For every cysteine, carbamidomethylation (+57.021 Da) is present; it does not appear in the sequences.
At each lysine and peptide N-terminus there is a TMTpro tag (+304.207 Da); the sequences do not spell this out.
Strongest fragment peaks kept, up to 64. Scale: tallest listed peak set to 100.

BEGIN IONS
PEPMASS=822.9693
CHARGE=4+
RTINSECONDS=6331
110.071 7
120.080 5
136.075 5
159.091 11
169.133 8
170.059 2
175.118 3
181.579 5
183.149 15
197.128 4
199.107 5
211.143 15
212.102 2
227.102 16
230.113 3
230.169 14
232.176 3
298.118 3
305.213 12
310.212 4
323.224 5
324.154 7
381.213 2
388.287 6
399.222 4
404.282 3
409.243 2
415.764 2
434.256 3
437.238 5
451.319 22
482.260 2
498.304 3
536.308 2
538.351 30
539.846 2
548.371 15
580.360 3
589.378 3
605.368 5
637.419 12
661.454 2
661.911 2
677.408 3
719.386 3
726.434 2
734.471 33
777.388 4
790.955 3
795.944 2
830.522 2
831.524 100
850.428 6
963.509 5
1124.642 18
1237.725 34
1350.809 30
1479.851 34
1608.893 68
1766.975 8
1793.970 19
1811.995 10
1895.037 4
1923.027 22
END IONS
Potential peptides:
- EKEELIEEWQPEPLVPPVSK | 0.99
Calculated monoisotopic mass: 3287.8475 Da
Mass error: +0.2 ppm
Bonds covered: 13 of 19
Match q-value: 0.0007
Taxon: Mus musculus
Neutral mass: 3287.848 Da
Peak annotations:
| m/z | ion |
|---|---|
| 451.319 | y1 |
| 538.351 | y2 |
| 637.419 | y3 |
| 734.471 | y4 |
| 831.524 | y5 |
| 434.256 | b1 |
| 498.304 | b3^2+ |
| 1124.642 | b4 |
| 1237.725 | b5 |
| 1350.809 | b6 |
| 1479.851 | b7 |
| 1608.893 | b8 |
| 1923.027 | b10 |
| 310.212 | y3-18^2+ |
| 795.944 | b8-18^2+ |
| 1895.037 | a10 |
| 169.133 | int. VP-28 |
| 183.149 | int. PL-28 |
| 197.128 | int. VP |
| 199.107 | int. PE-28 |
| 211.143 | int. PL |
| 227.102 | int. PE |
| 324.154 | int. PEP |
| 381.213 | int. PPVS |
| 437.238 | int. PEPL |
| 536.308 | int. PEPLV |
| 159.091 | Imm-W |
| 305.213 | tag ion |

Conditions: This one is from Mus musculus. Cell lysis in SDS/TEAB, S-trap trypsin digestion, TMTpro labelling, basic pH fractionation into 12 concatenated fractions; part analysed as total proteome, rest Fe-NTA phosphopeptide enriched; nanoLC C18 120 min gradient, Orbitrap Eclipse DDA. The sample: material: chondrocytes; extract: total protein (unenriched); fraction: 11. Protein digestion was performed with trypsin.